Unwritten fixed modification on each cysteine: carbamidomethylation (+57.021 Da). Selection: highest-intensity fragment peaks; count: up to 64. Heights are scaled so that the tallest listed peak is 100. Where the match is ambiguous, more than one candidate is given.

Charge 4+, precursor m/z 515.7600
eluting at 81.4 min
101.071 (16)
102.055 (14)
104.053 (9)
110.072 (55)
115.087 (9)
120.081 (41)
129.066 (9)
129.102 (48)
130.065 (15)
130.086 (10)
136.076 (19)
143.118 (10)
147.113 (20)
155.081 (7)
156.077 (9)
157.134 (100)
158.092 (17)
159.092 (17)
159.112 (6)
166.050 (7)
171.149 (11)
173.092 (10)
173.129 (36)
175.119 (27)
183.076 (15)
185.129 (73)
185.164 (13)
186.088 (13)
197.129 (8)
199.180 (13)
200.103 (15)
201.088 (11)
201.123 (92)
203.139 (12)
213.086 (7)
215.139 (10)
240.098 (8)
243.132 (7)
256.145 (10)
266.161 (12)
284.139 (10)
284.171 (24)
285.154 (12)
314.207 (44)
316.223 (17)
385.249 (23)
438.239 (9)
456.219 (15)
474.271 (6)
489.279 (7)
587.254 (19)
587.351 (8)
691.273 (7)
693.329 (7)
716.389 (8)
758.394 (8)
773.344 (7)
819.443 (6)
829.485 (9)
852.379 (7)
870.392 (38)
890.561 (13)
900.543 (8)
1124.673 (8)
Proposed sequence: ALAQEQGQHLIPWMGDHK at M+1
P(correct): 0.90
Mods: none
Explained intensity: 41%
Cleavages seen: 7 of 17
Protein match: Splicing factor, suppressor of white-apricot homolog (SFSWAP, Q12872)
Protein's organism: Homo sapiens
Measured neutral mass: 2059.011 Da (M+1 peak)
Residues the ladder does not order: A1-L2, A3-I11, W13-M14
Peak assignments: 101.071 -> imm. Q; 102.055 -> imm. E; 104.053 -> imm. M; 110.072 -> imm. H; 129.102 -> y1-H2O; 130.086 -> y1-NH3; 147.113 -> y1; 157.134 -> a2; 159.092 -> imm. W; 185.129 -> b2; 200.103 -> y3^2; 266.161 -> y2-H2O; 284.171 -> y2; 456.219 -> y4; 773.344 -> y6; 852.379 -> y7-H2O; 870.392 -> y7

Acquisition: Species of origin: Homo sapiens. Sample details: material: peripheral blood mononuclear cells; treatment: untreated control; extract: nuclear proteins; method: Q Exactive LC-MS/MS. The proteins were cleaved with trypsin. The fragments were produced by HCD.